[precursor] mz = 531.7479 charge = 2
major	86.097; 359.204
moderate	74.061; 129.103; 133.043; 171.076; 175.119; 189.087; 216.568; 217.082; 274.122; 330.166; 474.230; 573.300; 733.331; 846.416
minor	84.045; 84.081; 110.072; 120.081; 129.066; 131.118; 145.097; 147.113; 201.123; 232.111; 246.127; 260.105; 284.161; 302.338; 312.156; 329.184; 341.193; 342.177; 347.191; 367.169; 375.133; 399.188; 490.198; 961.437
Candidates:
1. TDLC[+57.0215]VDPSR 99%
Calculated monoisotopic mass: 1061.4812 Da
Mass error: +0.1 ppm
Share of listed intensity explained: 80%
Bonds covered: 7 of 8
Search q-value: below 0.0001
Protein: Protein Translation Elongation factor 2 (EF-2) (QR46_1356, A0A132NX19)
Protein positions: 246-254
Protein's organism: Giardia duodenalis
Peak identities:
74.061 → a1
86.097 → L/I immonium
133.043 → C(cam) immonium
175.119 → y1
189.087 → a2
217.082 → b2
232.111 → int(C[+57.0215]V-CO)
246.127 → int(LC[+57.0215]-CO)
260.105 → int(C[+57.0215]V)
274.122 → int(LC[+57.0215])
312.156 → b3-H2O
330.166 → b3
341.193 → y3-H2O
342.177 → y3-NH3
359.204 → y3
367.169 → y6^2
375.133 → int(C[+57.0215]VD)
399.188 → int(VDPS)
474.230 → y4
490.198 → b4
573.300 → y5
733.331 → y6
846.416 → y7
961.437 → y8

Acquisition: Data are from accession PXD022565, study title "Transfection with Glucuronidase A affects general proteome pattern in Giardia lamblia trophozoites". Sample organism: Giardia duodenalis assemblage B. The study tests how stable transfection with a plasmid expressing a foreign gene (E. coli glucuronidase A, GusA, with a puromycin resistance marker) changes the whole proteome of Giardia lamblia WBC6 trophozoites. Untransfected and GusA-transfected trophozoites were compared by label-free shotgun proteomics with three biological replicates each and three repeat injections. The sample: strain: WBC6; material: trophozoites; genotype: wild type (untransfected); medium: modified TYI-S-33. Proteins were subjected to digestion with trypsin. Instrument: Q Exactive HF (fragmentation by HCD).